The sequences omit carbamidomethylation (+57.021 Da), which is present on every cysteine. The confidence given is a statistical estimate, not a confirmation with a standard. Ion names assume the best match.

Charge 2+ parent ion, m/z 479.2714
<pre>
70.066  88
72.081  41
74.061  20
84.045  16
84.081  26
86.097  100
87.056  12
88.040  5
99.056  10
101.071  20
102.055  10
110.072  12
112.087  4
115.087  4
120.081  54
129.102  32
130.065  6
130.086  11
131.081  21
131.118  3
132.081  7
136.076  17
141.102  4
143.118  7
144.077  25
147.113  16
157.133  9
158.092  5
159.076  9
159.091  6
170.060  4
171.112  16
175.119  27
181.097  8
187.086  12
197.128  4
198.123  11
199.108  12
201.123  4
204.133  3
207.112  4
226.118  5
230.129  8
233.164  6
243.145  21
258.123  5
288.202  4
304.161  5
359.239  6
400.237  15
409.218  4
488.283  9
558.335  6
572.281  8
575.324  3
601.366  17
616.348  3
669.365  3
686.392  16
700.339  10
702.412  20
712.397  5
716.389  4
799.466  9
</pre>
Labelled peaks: [(175.119, "y1 +R"), (288.202, "y2 +L"), (359.239, "y3 +A"), (488.283, "y4 +E"), (601.366, "y5 +I"), (702.412, "y6 +T"), (799.466, "y7 +P"), (400.237, "y7++"), (159.076, "b2 +SA"), (158.092, "y1-NH3"), (131.081, "a2"), (70.066, "immonium P"), (74.061, "immonium T"), (84.045, "immonium E-H2O"), (86.097, "immonium L/I"), (102.055, "immonium E"), (112.087, "immonium R-NH3")]
Matches:
- SAPTIEALR (99%)
Modified residues: none | Elemental formula: C41H72N12O14 | Cleavages seen: 7 of 8 | Species: Phaeodactylum tricornutum | Order not fixed by the main ion series: S1-A2

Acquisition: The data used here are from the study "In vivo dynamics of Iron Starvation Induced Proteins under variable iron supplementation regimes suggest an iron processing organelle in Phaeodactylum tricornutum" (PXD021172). Organism: Phaeodactylum tricornutum. Sample details: material: cells. Enzyme: trypsin. For these measurements the instrument was Q Exactive Plus.